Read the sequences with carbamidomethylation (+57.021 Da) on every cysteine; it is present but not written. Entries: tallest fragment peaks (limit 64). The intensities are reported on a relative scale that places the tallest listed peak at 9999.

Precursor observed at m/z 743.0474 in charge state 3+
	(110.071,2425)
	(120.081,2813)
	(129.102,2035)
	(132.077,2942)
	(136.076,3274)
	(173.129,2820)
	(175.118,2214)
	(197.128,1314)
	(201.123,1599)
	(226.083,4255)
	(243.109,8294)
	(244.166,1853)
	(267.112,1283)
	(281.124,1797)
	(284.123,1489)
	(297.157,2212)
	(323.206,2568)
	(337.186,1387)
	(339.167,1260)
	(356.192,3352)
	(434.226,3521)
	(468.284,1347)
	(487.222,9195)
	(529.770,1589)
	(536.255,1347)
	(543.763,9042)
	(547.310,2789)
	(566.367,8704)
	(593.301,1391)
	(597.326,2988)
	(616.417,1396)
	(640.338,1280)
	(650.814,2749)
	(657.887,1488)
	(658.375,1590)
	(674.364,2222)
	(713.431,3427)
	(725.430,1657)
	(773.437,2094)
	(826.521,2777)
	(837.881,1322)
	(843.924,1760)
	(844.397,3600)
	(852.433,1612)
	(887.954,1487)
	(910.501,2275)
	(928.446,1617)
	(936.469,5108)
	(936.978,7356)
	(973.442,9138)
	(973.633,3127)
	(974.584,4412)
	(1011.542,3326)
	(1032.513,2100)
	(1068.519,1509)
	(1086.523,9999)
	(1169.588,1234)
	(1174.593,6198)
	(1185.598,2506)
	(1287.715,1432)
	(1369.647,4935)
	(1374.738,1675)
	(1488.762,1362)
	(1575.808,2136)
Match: NQLPAQSNSIYTHVAELWR, probability 0.99
Modifications: none
Monoisotopic mass: 2226.1182 Da
Precursor error: +1.0 ppm
Neutral mass: 2226.120 Da
Order not shown by the fragments: N1-Q2, S9-I10, A15-W18
Ion assignments: 175.118 -> y1 | 674.364 -> y5 | 773.437 -> y6 | 910.501 -> y7 | 1011.542 -> y8 | 1174.593 -> y9 | 1374.738 -> y11 | 1488.762 -> y12 | 1575.808 -> y13 | 852.433 -> y14 2+ | 887.954 -> y15 2+ | 936.469 -> y16 2+ | 243.109 -> b2 | 356.192 -> b3 | 843.924 -> y14-NH3 2+ | 226.083 -> b2-NH3 | 339.167 -> b3-NH3 | 297.157 -> internal-PAQ | 110.071 -> imm(H) | 136.076 -> imm(Y) | 936.978 -> y16 2+ 13C

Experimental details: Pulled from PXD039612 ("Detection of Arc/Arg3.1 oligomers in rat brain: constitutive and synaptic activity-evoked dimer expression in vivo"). The sample originates from Rattus norvegicus. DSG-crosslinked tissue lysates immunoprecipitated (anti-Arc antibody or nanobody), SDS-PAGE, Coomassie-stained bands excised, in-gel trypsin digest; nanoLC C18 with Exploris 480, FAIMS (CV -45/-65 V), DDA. The enzyme used for digestion was trypsin. Precursors were fragmented using HCD; instrument: Orbitrap Exploris 480.